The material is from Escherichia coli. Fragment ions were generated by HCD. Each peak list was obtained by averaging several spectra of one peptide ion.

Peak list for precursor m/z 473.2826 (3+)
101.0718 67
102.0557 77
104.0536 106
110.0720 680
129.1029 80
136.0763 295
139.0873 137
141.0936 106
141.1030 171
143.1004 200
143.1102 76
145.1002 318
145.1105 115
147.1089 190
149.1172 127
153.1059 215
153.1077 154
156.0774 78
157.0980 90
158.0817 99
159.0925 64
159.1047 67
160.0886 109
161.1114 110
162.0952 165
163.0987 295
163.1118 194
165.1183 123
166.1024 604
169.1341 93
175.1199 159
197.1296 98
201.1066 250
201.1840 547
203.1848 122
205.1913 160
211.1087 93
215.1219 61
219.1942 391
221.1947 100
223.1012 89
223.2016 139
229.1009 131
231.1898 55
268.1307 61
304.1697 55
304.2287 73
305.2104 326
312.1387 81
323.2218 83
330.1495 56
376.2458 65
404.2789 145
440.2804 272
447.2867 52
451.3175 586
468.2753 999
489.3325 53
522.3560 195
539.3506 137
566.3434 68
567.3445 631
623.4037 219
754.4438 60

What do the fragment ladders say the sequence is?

Precursor m/z 473.2826 at 3+ works out to 1416.826 Da neutral mass.

The y ladder begins at 19.018 (water plus a proton) and is read from the C-terminus:
y1 451.3175: +432.2997 = K(+304.21)
y2 522.3560: +71.0385 = A
y3 623.4037: +101.0477 = T
y4 754.4438: +131.0401 = M
Whole peptide (MH+) minus the last y ion: 663.39 = an unresolved gap

The b series goes from the N-terminus, and its starting value is a proton (1.007):
b1 468.2753: +467.2680 = Y with the terminal +304.21
b2 567.3445: +99.0692 = V

From b 567.3445, y 754.4438 and the neutral mass: 97.05 = P

The peptide assignment is (+304.21)-YVPMTAK(+304.21), for which the calculated mass is 1416.826 Da.

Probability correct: 99%
Fragment assignments:
104.0536 imm. M
136.0763 imm. Y
305.2104 whole tag
312.1387 internal-PMT-H2O
330.1495 internal-PMT
440.2804 a1
451.3175 y1
468.2753 b1
522.3560 y2
539.3506 a2
567.3445 b2
623.4037 y3
754.4438 y4